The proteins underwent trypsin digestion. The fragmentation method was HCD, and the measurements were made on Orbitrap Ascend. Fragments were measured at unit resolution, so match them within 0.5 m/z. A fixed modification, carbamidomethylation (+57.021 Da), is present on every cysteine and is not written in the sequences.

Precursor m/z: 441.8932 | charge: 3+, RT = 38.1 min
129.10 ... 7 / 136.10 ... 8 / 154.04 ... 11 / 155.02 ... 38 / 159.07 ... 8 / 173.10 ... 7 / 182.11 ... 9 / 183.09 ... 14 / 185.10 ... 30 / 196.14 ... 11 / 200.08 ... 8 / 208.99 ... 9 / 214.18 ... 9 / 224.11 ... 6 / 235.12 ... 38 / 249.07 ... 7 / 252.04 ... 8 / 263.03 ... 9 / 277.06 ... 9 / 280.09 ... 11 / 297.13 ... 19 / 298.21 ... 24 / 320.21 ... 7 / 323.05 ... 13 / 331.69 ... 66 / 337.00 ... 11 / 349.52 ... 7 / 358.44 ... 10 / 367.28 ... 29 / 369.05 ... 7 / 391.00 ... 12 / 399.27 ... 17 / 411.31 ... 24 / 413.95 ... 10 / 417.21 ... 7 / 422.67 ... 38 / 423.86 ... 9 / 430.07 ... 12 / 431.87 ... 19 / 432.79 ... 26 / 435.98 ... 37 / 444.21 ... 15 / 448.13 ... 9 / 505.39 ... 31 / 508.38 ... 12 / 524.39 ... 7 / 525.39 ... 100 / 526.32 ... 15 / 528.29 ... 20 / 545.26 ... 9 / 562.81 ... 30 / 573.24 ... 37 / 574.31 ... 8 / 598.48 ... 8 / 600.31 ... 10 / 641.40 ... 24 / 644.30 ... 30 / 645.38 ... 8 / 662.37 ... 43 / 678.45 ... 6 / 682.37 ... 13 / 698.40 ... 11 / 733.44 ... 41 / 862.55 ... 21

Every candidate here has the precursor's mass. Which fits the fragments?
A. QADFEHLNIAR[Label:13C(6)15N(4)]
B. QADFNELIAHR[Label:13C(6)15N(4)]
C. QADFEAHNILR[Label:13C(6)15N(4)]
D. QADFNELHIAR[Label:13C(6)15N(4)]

QADFEAHNILR[Label:13C(6)15N(4)] (C).

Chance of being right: 0.99
Matched peaks:
- 525.39: y4+
- 331.69: y5++ or b6++
- 662.37: y5+
- 733.44: y6+
- 573.24: b5-H2O+
- 435.98: precursor-H2O+++
- 505.39: y8++
- 562.81: y9++
- 644.30: b6-H2O+
- 185.10: y1+
- 367.28: y6++
- 298.21: y2+
- 411.31: y3+
- 862.55: y7+
- 297.13: b3-H2O+
- 431.87: y7++
- 526.32: y4+ isotope
- 444.21: b4-H2O+
- 183.09: b2-NH3+
- 182.11: b2-H2O+
- 598.48: y10++
- 200.08: b2+
- 574.31: b5-H2O+ isotope